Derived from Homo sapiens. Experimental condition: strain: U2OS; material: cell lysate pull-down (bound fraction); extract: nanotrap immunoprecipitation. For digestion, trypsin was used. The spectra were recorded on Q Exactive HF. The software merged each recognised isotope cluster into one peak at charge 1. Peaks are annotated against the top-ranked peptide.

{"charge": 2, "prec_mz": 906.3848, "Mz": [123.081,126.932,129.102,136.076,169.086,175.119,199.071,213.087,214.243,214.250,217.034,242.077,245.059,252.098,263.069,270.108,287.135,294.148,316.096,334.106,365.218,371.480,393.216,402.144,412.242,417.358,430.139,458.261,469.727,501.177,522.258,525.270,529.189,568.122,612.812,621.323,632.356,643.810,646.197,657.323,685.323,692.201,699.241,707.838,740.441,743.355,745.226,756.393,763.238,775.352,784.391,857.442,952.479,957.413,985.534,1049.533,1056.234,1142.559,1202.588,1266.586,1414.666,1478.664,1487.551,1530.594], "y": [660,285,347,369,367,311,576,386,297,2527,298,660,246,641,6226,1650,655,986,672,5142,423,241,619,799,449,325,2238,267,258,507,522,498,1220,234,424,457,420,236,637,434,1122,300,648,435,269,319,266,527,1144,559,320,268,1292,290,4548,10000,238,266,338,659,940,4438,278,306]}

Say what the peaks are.
129.102 y1-H2O, 136.076 Imm-Y, 199.071 b2-CH4SO, 213.087 internal-PD, 245.059 b2-H2O, 263.069 b2, 270.108 b3-CH4SO, 294.148 y2, 316.096 b3-H2O, 334.106 b3, 365.218 internal-PPAV, 393.216 y3, 430.139 internal-PDGC(cam), 458.261 y4-CH4SO, 522.258 y4, 525.270 y9^2, 621.323 y5-CH4SO, 657.323 internal-PPAVYE, 685.323 y5, 699.241 b7-CH4SO, 743.355 y14-CH4SO^2, 745.226 b7-H2O, 763.238 b7, 775.352 y14^2, 784.391 y6, 952.479 y8, 985.534 y9-CH4SO, 1049.533 y9, 1202.588 y11-CH4SO, 1266.586 y11, 1414.666 y13-CH4SO, 1478.664 y13

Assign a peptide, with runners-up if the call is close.
M(ox)DAPDGC(cam)PPAVYEVM(ox)K, confident, 99%

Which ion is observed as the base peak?
m/z 1049.533 is identified as y9, representing the last 9 residues (PPAVYEVMK), charge 1+.